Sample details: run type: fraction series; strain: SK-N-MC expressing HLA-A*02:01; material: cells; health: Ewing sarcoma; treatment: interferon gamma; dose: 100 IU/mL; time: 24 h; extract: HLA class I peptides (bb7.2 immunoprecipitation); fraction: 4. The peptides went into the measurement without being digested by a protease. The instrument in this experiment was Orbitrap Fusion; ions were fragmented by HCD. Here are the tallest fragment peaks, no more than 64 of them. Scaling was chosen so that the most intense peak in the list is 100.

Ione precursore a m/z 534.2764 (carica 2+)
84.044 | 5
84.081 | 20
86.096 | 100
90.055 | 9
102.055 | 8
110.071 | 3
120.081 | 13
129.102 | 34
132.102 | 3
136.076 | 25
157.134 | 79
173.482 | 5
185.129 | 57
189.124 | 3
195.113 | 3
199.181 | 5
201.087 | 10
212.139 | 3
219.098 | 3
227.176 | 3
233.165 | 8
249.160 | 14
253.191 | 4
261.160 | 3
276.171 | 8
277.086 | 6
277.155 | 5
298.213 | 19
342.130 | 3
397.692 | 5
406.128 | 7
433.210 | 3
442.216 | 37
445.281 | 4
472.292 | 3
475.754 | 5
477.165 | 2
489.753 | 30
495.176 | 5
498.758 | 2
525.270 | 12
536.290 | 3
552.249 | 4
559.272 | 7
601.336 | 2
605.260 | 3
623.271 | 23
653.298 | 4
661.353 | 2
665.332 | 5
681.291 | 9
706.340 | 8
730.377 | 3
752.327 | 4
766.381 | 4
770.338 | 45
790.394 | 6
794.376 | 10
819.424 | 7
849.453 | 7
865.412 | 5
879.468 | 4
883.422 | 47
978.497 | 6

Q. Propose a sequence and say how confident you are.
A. ALLFKM(ox)EEA (0.99)

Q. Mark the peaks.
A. imm(E-H2O) at 84.04, imm(K-NH3) at 84.08, imm(L/I) at 86.10, y1 at 90.06, imm(E) at 102.06, imm(F) at 120.08, a2 at 157.13, b2 at 185.13, internal-LL-CO at 199.18, y2-H2O at 201.09, y2 at 219.10, internal-LL at 227.18, internal-LF-CO at 233.17, internal-LF at 261.16, internal-FK at 276.17, internal-M(ox)E at 277.09, b3 at 298.21, internal-M(ox)EE at 406.13, y7-H2O++ at 433.21, y7++ at 442.22, b4 at 445.28, y4-H2O at 477.17, b8++ at 489.75, y4 at 495.18, y8++ at 498.76, parent-H2O++ at 525.27, internal-LFKM(ox) at 536.29, internal-FKM(ox)E at 552.25, y5-CH4SO at 559.27, y5-H2O at 605.26, y5 at 623.27, y6-CH4SO at 706.34, y6-H2O at 752.33, y6 at 770.34, y7-CH4SO at 819.42, b7 at 849.45, y7-H2O at 865.41, y7 at 883.42, b8 at 978.50

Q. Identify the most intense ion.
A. Peak at m/z 86.096, assigned imm(L/I): the immonium ion of leucine or isoleucine.

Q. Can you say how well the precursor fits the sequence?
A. Referenced to the computed m/z of 534.2757, the error is +1.3 ppm.